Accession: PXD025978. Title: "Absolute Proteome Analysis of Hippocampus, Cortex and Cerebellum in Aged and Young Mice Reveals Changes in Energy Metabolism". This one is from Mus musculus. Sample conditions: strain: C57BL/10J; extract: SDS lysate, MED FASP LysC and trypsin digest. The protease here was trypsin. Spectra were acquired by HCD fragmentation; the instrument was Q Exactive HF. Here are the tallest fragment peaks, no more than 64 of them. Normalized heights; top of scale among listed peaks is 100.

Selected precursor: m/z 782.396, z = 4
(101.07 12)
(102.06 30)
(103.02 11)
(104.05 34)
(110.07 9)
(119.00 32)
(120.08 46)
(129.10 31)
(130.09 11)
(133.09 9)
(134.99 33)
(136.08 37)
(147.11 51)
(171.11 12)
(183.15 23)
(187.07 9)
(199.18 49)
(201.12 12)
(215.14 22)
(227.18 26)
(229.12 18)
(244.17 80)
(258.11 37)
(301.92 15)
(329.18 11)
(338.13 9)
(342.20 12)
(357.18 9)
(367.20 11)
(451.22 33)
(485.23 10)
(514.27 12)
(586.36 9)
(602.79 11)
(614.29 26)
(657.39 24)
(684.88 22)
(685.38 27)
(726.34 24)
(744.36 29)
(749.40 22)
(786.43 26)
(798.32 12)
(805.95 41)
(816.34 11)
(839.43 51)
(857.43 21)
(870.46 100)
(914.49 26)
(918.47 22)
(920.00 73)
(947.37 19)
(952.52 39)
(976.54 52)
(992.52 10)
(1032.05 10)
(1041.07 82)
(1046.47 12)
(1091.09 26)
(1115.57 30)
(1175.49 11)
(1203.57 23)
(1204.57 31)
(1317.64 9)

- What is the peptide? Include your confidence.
  1. ADAVQDSEMVELVELEIRELLTEFGYK (very high, 99%)

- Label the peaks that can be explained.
  101.07 imm(Q), 102.06 imm(E), 104.05 imm(M), 120.08 imm(F), 129.10 y1-H2O, 130.09 y1-NH3, 136.08 imm(Y), 147.11 y1, 171.11 int. AV, 187.07 b2, 199.18 int. LL-CO, 201.12 int. VE-CO, 215.14 int. LT, 227.18 int. LL, 229.12 int. VE, 258.11 b3, 329.18 a4, 342.20 int. VEL, 357.18 b4, 367.20 y3, 485.23 b5, 514.27 y4, 684.88 y11++, 685.38 y11++ iso1, 726.34 y6-H2O, 744.36 y6, 749.40 y12++, 798.32 b8-H2O, 805.95 y13++, 816.34 b8, 839.43 y7-H2O, 857.43 y7, 870.46 y14++, 920.00 y15++, 947.37 b9, 952.52 y8-H2O, 976.54 y16++, 1032.05 y17-H2O++, 1041.07 y17++, 1046.47 b10, 1175.49 b11